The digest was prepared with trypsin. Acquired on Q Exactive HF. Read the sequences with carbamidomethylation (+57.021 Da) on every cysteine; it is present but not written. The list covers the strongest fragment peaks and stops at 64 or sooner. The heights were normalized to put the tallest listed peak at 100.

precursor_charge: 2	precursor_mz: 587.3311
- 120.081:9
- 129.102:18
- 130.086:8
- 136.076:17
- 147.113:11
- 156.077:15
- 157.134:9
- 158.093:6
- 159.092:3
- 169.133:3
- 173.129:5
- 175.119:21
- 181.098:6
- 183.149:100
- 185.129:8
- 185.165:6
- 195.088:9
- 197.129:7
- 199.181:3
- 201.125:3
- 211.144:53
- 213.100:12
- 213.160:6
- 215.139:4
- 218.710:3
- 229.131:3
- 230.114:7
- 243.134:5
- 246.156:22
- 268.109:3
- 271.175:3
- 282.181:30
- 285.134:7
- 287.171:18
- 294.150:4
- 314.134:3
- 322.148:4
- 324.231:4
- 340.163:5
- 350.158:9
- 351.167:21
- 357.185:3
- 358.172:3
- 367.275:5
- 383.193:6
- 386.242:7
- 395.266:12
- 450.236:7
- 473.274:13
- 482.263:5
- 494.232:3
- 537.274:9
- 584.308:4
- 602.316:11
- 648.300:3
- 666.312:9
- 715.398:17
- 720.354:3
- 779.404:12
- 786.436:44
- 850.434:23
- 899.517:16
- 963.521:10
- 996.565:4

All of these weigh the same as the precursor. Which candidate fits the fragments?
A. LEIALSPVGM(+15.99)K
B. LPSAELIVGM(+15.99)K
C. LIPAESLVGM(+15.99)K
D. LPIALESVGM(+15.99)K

Best fit: D
Series b and y, matched ions: 5 for A, 7 for B, 8 for C and 13 for D.

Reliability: 0.99
Peak assignments:
ion	m/z
y1-H2O	129.102
y1-NH3	130.086
y1	147.113
internal IA-CO	157.134
a2	183.149
internal IA	185.129
b2	211.144
internal LE-CO	215.139
internal LE	243.134
internal PIA	282.181
y3-CH4SO	287.171
y2	294.150
b3	324.231
y3	351.167
y4-CH4SO	386.242
b4	395.266
y4	450.236
y5-CH4SO	473.274
y9^2+	482.263
y5	537.274
y6-CH4SO	602.316
y6-H2O	648.300
y6	666.312
y7-CH4SO	715.398
y7	779.404
y8-CH4SO	786.436
y8	850.434
y9-CH4SO	899.517
y9	963.521